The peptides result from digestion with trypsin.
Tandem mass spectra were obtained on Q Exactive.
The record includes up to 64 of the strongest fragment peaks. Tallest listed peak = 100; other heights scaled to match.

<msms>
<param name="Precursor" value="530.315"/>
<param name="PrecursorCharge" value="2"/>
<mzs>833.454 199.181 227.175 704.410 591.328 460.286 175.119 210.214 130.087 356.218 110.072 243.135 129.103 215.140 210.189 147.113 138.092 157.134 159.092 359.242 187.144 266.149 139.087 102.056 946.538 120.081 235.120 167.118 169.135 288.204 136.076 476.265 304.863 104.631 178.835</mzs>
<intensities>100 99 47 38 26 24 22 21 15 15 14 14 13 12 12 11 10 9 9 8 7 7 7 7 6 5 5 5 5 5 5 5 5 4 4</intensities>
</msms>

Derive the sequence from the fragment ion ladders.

The precursor, m/z 530.315 with charge state 2+, has neutral mass 1058.615 Da.

Reading from the C-terminal end, the y series starts at water plus a proton (19.018):
y1 175.119: +156.101 = R
y2 288.204: +113.085 = L/I
y3 359.242: +71.038 = A
y4 460.286: +101.044 = T
y5 591.328: +131.042 = M
y6 704.410: +113.082 = L/I
y7 833.454: +129.044 = E
y8 946.538: +113.084 = L/I
Difference between MH+ and the last y ion: 113.08 = L/I

b ions, from the N-terminus, starting at a proton (1.007):
b2 227.175: +226.168 = maybe L/I + L/I
b3 356.218: +129.043 = E

Matched to LLELMTAIR, 1058.616 Da calc. The steps do not tell L from I, so the letters chosen there are not shown by the ladders.

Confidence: very strong, 99%
Explained peaks:
m/z 102.056: imm E
m/z 175.119: y1
m/z 199.181: a2
m/z 215.140: int. LE-CO
m/z 227.175: b2
m/z 243.135: int. LE
m/z 288.204: y2
m/z 356.218: b3
m/z 359.242: y3
m/z 460.286: y4
m/z 591.328: y5
m/z 704.410: y6
m/z 833.454: y7
m/z 946.538: y8